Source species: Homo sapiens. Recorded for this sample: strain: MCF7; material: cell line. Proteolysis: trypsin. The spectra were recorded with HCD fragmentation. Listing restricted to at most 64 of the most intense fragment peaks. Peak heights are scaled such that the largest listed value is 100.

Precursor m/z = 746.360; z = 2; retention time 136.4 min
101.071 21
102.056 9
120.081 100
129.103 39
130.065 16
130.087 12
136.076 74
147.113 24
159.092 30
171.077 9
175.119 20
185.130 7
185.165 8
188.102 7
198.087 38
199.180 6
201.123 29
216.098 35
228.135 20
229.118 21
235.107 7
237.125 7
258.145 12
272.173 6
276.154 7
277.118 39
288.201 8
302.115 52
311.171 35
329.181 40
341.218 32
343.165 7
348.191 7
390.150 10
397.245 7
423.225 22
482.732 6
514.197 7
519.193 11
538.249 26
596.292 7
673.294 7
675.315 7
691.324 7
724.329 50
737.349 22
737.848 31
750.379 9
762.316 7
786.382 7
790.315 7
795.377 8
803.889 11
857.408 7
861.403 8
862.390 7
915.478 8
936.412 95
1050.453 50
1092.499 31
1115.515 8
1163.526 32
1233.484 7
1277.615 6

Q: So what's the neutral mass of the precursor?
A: 1490.705 Da. Working: subtract the proton mass 1.00728 from the m/z, then multiply by 2.

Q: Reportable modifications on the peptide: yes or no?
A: Reportable modification: yes; deamidation on N9.

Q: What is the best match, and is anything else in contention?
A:
1) QSIINPDWN(+0.98)FEK [almost certain]

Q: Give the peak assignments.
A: a1 101.071; Imm-E 102.056; Imm-F 120.081; y1-H2O 129.103; y1-NH3 130.087; y1 147.113; Imm-W 159.092; a2 188.102; b2-H2O 198.087; int SI 201.123; b2 216.098; int IN 228.135; y2-H2O 258.145; y2 276.154; int FE 277.118; int DW 302.115; b3-H2O 311.171; b3 329.181; int IIN 341.218; y3 423.225; int PDWN(+0.98) 514.197; y4 538.249; y5 724.329; p-H2O²⁺ 737.349; p-NH3²⁺ 737.848; b7-H2O 750.379; y7 936.412; y8 1050.453; y9 1163.526